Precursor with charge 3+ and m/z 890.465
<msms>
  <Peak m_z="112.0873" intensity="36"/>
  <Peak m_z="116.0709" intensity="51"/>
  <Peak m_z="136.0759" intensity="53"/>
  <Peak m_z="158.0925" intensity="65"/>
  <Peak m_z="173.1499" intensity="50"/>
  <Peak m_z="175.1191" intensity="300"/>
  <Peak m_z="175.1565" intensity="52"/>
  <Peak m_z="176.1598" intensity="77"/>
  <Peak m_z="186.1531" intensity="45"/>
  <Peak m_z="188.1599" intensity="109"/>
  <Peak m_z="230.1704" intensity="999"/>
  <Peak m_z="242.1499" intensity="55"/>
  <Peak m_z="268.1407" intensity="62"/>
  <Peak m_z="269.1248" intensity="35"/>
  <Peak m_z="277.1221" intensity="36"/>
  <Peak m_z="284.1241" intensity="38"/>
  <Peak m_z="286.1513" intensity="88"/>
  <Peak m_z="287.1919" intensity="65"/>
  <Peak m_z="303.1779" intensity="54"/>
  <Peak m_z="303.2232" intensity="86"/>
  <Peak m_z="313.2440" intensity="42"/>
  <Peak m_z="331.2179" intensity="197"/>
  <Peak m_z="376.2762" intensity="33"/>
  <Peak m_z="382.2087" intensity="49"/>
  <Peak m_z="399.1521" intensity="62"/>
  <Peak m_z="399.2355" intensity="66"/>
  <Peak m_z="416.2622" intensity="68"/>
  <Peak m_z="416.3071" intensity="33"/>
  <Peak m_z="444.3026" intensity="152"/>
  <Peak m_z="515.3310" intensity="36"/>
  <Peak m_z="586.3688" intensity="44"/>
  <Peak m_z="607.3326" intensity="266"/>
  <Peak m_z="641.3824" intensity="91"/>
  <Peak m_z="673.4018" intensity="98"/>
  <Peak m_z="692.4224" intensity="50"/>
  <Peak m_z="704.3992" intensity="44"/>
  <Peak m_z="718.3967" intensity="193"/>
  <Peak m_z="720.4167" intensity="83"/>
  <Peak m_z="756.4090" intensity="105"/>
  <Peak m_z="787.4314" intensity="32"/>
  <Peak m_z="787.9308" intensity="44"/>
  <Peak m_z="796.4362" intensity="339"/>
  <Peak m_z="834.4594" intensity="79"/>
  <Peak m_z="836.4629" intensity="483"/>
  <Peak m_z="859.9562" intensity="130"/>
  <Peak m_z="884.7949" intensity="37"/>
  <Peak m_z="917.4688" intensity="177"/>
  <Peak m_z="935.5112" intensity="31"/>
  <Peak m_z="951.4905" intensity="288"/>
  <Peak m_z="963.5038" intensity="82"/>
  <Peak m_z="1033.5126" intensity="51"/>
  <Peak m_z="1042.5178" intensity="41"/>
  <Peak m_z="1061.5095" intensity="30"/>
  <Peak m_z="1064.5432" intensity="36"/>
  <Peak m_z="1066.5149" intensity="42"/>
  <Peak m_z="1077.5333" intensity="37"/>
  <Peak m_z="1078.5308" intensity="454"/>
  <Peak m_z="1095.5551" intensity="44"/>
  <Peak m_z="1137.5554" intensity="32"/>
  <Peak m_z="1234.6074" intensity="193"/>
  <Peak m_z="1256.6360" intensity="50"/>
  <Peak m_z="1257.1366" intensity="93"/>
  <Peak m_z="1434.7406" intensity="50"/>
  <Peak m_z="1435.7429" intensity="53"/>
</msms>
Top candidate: (tmt)-TLM(diox)LNEDK(tmt)PADDYSAVLQR
Estimated confidence: fairly confident, 90%
Modified residues: a TMT 6/10/11-plex tag on the N-terminus, dioxidation on M3 and a TMT 6/10/11-plex tag on K8
Calculated monoisotopic mass: 2668.3784 Da
Matched intensity: 83%
From protein: Sarcalumenin (Srl, Q7TQ48)
Taxon: Mus musculus
Peak assignments:
112.09 → imm(R-NH3)
136.08 → imm(Y)
158.09 → y_1-NH3
175.12 → y_1
230.17 → intact tag
242.15 → internal-LQ
277.12 → internal-LM(diox)
284.12 → internal-PAD
286.15 → y_2-NH3
303.18 → y_2
303.22 → a_1
331.22 → b_1
399.15 → internal-PADD
399.24 → y_3-NH3
416.26 → y_3
416.31 → a_2
444.30 → b_2
515.33 → y_4
586.37 → y_5
607.33 → b_3
641.38 → internal-DK(tmt)PA
673.40 → y_6
692.42 → a_4
718.40 → b_8++
720.42 → b_4
787.43 → y_12-H2O++
787.93 → y_12-NH3++
796.44 → y_12++
834.46 → b_5
836.46 → y_7
859.96 → b_11++
884.79 → parent-NH3+++
917.47 → b_12++
935.51 → a_6
951.49 → y_8
963.50 → b_6
1033.51 → b_14-H2O++
1042.52 → b_14++
1061.51 → b_7-NH3
1066.51 → y_9
1078.53 → b_7
1137.56 → y_10
1234.61 → y_11

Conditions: organism=Mus musculus. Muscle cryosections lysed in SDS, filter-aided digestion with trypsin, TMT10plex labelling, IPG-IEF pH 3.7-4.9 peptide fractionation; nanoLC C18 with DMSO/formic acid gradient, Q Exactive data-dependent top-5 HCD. The peptides come from proteins digested with trypsin. Fragmentation: HCD; instrument: Q Exactive.